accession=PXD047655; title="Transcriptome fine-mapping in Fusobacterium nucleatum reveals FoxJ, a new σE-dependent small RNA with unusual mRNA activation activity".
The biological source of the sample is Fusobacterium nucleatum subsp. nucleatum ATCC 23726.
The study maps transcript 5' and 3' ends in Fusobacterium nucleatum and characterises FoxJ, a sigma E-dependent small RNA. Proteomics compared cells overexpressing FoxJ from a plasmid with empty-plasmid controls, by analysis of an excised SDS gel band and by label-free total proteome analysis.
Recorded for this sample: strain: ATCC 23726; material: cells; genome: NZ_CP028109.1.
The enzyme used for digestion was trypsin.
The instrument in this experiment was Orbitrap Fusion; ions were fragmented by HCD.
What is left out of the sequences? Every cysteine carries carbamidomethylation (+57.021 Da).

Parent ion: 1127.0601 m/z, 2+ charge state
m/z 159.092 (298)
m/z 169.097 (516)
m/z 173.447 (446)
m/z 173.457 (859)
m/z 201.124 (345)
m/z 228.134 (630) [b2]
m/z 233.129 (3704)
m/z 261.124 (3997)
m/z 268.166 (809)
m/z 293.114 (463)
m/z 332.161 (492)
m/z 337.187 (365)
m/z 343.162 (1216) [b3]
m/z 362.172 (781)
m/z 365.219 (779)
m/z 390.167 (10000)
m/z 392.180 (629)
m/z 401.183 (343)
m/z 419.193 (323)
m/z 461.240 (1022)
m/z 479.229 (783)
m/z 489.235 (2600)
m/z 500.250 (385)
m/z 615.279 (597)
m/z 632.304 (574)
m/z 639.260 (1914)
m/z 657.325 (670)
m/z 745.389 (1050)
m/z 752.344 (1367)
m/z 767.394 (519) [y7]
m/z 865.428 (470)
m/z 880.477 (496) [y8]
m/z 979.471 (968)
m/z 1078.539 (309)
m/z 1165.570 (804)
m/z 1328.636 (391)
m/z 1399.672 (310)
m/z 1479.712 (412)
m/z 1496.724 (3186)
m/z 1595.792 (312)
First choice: LNDIYNSNYYIIGTSDFIK, probability 0.60 / something unlisted, probability 0.40
Neutral mass: 2252.106 Da